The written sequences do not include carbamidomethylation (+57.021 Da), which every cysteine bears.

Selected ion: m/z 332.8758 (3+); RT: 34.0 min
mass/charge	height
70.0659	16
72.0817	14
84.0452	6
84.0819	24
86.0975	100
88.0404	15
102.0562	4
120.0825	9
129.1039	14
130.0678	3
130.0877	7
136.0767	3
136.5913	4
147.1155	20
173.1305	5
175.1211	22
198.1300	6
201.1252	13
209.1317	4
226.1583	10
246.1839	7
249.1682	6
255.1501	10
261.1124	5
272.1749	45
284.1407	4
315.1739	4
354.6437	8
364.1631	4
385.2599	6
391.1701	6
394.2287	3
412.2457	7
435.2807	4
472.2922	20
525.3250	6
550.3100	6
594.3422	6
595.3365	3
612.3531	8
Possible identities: {"KPWISLPR": 0.99}
Monoisotopic mass: 995.5916 Da
Intensity explained: 66%
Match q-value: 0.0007
Measured neutral mass: 995.606 Da
Cleavage: one end was not made by the enzyme
Annotated peaks:
mz,ion
175.1211,y1
272.1749,y2
136.5913,y2 2+
385.2599,y3
472.2922,y4
226.1583,b2
525.3250,b4
612.3531,b5
255.1501,y2-NH3
209.1317,b2-NH3
394.2287,b3-H2O
594.3422,b5-H2O
595.3365,b5-NH3
173.1305,internal IS-CO
201.1252,internal IS
284.1407,internal PW
70.0659,immonium P
84.0819,immonium K-NH3
86.0975,immonium L/I

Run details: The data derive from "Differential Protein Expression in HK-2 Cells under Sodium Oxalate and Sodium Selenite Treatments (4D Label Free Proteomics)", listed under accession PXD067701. The sample analysed here came from Homo sapiens. The proteins underwent trypsin digestion. Peptides were fragmented with HCD and the spectra were recorded on Q Exactive.